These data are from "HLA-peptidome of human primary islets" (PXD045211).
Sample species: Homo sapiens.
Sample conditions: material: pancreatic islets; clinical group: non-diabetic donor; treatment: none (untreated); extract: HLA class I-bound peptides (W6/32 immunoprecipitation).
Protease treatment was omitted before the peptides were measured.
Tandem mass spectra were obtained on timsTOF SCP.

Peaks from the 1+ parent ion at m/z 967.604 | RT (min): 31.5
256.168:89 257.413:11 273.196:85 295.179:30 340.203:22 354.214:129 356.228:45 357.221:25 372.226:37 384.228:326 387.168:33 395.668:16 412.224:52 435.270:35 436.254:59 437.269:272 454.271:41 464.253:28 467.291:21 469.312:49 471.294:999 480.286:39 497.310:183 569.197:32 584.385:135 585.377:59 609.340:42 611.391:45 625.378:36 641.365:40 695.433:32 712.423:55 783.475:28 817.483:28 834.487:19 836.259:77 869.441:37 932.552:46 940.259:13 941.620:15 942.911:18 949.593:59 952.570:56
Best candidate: ALAQIPQKV, confident
Monoisotopic mass: 966.5862 Da
Intensity explained: 63%
Bonds covered: 4 of 8
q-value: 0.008
Neutral mass: 966.597 Da
Residues the ladder does not order: A1-L2, P6-V9
Marked peaks:
  256.168 b3
  354.214 int PQK
  356.228 y3-18
  384.228 b4
  454.271 y4-17
  469.312 a5
  471.294 y4
  480.286 b5-17
  497.310 b5
  584.385 y5
  695.433 y6-17
  712.423 y6
  783.475 y7
  949.593 parent-18